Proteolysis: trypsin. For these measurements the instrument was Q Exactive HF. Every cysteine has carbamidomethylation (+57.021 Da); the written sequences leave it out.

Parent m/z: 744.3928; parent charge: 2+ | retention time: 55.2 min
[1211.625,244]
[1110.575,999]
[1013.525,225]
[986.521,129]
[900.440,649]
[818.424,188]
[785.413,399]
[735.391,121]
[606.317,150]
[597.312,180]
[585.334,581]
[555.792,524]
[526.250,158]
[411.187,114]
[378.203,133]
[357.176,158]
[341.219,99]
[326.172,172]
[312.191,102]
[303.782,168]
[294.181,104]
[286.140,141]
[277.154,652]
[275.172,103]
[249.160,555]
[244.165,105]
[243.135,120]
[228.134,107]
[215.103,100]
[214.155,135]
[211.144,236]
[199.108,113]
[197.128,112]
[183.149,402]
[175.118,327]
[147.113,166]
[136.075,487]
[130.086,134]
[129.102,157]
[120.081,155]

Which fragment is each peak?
{"175.118": "y1 +R", "585.334": "y5", "785.413": "y7 +AE", "900.440": "y8 +D", "1013.525": "y9 +L", "1110.575": "y10 +P", "555.792": "y10^2", "1211.625": "y11 +T", "606.317": "y11^2", "277.154": "b2 +LY", "378.203": "b3 +T", "597.312": "y11-18^2", "249.160": "a2", "183.149": "internal PL-28", "197.128": "internal PV", "199.108": "internal TP", "211.144": "internal PL", "215.103": "internal VD", "294.181": "internal TPL-18", "312.191": "internal TPL", "326.172": "internal PLD", "526.250": "internal PLDAE", "136.075": "imm. Y"}

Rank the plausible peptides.
LYTPLDAEPVVDR
Conf.: 0.99

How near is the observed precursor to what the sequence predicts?
The error is +2.9 ppm, given a calculated m/z of 744.3907.

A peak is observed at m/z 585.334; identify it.
The signal at m/z 585.334 corresponds to y5, namely the last 5 residues (PVVDR), charge 1+.

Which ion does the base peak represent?
m/z 1110.575 = y10; the last 10 residues (PLDAEPVVDR), charge 1+.

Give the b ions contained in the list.
b2 and b3.